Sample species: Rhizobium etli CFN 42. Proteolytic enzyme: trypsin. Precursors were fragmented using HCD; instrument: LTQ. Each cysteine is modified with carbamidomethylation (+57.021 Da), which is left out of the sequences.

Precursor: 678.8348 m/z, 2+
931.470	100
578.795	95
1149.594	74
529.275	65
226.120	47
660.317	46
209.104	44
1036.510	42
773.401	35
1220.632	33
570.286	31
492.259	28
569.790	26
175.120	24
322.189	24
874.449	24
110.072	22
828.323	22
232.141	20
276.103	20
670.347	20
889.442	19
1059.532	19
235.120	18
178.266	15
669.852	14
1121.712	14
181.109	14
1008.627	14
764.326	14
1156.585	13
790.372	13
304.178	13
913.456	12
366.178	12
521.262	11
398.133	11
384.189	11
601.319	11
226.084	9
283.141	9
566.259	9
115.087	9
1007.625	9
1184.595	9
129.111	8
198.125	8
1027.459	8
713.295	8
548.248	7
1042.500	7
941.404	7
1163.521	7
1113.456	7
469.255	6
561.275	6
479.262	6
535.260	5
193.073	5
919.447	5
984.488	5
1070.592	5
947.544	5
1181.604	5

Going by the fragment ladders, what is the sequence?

The precursor at m/z 678.8348 with charge 2+ has a neutral mass of 1355.655 Da.

y ladder as read from the C-terminus, with water plus a proton (19.018) as the base:
y1 175.120: +156.102 = R
y2 232.141: +57.021 = G
y? 529.275: +297.134 = an unassigned stretch
y? 660.317: +131.042 = M
y? 773.401: +113.084 = L/I
y? 874.449: +101.048 = T
y? 931.470: +57.021 = G
y? 1059.532: +128.062 = Q
y? 1156.585: +97.053 = P
Mass difference, last y ion to MH+: 200.08 = possibly A + E

The steps fix [200.08]PQGTLM[297.134]GR, where a mass stands for residues that they leave open. Each L may be isoleucine.

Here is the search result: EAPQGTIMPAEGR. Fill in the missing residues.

Gap 200.08 -> EA (200.080)
Gap 297.134 -> PAE (297.132)
Whole peptide: calculated 1355.650 Da, measured 1355.655.

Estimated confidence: 0.99
What each peak is: 175.120 (y1); 198.125 (internal PQ-CO); 226.120 (internal PQ); 232.141 (y2); 283.141 (internal PQG); 384.189 (internal PQGT); 521.262 (y10-H2O 2+); 529.275 (y5); 566.259 (b6-H2O); 569.790 (y11-H2O 2+); 570.286 (y11-NH3 2+); 578.795 (y11 2+); 660.317 (y6); 773.401 (y7); 874.449 (y8); 913.456 (y9-H2O); 931.470 (y9); 1042.500 (y10-NH3); 1059.532 (y10); 1156.585 (y11)